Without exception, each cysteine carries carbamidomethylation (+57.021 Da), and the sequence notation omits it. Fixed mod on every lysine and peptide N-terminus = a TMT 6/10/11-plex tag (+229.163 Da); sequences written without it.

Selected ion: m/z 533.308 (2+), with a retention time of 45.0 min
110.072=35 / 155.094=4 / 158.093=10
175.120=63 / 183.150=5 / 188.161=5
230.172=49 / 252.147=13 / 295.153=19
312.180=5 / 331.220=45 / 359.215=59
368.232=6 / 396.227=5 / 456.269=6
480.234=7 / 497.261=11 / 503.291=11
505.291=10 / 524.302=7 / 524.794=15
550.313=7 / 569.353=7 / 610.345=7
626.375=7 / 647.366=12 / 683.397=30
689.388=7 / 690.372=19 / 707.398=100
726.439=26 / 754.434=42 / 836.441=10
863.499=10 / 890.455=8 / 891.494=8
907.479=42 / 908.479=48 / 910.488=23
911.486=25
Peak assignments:
- 175.120: y1 +R
- 312.180: y2 +H
- 497.261: y5 +GGA
- 610.345: y6 +L
- 707.398: y7 +P
- 359.215: b1 +E
- 456.269: b2 +P
- 569.353: b3 +L
- 626.375: b4 +G
- 683.397: b5 +G
- 754.434: b6 +A
- 891.494: b7 +H
- 158.093: y1-NH3
- 295.153: y2-NH3
- 480.234: y5-NH3
- 690.372: y7-NH3
- 331.220: a1
- 726.439: a6
- 863.499: a7
- 524.302: precursor-H2O^2+
- 524.794: precursor-NH3^2+
- 396.227: PLGGA internal
- 110.072: immonium H
- 230.172: intact tag
Plausible peptides: {"EPLGGAHR": "high, 99%"}
Molecular formula: C43[13C]4H77N14[15N]O13; Monoisotopic mass: 1064.5930 Da; Bonds covered: 7 of 7; Source protein: Acetyl-coenzyme A carboxylase carboxyl transferase subunit alpha (accA, B8FTK8); Protein positions: 266-273; Species: Desulfitobacterium hafniense; Observed mass: 1064.601 Da

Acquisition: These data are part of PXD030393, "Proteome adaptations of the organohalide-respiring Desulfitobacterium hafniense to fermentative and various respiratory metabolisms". Species sampled: Desulfitobacterium hafniense DCB-2. Sample conditions: strain: DCB-2; material: cells; extract: OFF-Gel peptide fraction; fraction: 10. The proteins had been digested by trypsin. The mass spectrometer used was Orbitrap Fusion Lumos, with HCD as the fragmentation method.